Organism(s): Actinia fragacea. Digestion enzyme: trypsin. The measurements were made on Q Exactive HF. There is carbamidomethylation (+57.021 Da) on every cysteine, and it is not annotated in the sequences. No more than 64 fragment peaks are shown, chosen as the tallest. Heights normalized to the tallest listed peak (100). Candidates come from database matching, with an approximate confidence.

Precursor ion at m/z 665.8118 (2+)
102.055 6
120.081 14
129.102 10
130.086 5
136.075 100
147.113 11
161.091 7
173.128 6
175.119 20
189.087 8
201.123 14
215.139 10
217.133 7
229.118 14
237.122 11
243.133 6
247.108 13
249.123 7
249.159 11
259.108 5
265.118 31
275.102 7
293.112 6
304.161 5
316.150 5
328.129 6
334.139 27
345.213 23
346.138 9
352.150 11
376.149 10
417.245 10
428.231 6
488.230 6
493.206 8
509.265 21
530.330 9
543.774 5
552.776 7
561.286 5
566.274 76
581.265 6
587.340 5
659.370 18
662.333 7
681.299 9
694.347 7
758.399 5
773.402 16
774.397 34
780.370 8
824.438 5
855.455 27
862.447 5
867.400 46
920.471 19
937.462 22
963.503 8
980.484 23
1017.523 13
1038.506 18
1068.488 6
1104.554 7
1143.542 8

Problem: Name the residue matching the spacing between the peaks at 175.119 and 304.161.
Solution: They sit 129.042 apart, and that matches glutamate (E) (residue mass 129.043).

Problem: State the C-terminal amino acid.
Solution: R = arginine.

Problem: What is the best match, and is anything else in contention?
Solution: {"EYTYDELLER": "99%"}

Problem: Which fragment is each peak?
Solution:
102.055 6 a1
120.081 14 none
129.102 10 none
130.086 5 none
136.075 100 Imm-Y
147.113 11 none
161.091 7 none
173.128 6 none
175.119 20 y1
189.087 8 none
201.123 14 none
215.139 10 none
217.133 7 none
229.118 14 none
237.122 11 none
243.133 6 none
247.108 13 none
249.123 7 none
249.159 11 none
259.108 5 none
265.118 31 a2
275.102 7 b2-H2O
293.112 6 b2
304.161 5 y2
316.150 5 none
328.129 6 none
334.139 27 none
345.213 23 none
346.138 9 none
352.150 11 none
376.149 10 b3-H2O
417.245 10 y3
428.231 6 none
488.230 6 none
493.206 8 none
509.265 21 none
530.330 9 y4
543.774 5 none
552.776 7 none
561.286 5 none
566.274 76 none
581.265 6 none
587.340 5 none
659.370 18 y5
662.333 7 none
681.299 9 none
694.347 7 none
758.399 5 none
773.402 16 none
774.397 34 y6
780.370 8 none
824.438 5 none
855.455 27 none
862.447 5 none
867.400 46 none
920.471 19 none
937.462 22 y7
963.503 8 none
980.484 23 none
1017.523 13 none
1038.506 18 y8
1068.488 6 none
1104.554 7 none
1143.542 8 none

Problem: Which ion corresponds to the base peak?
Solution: The signal at m/z 136.075 corresponds to Imm-Y, namely the immonium ion of tyrosine.

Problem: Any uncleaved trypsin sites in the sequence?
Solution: No, none.

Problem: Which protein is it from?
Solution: Eukaryotic translation initiation factor 2 subunit 2 (LOC116302125, A0A6P8IKC1, Actinia tenebrosa), residues 163 to 172.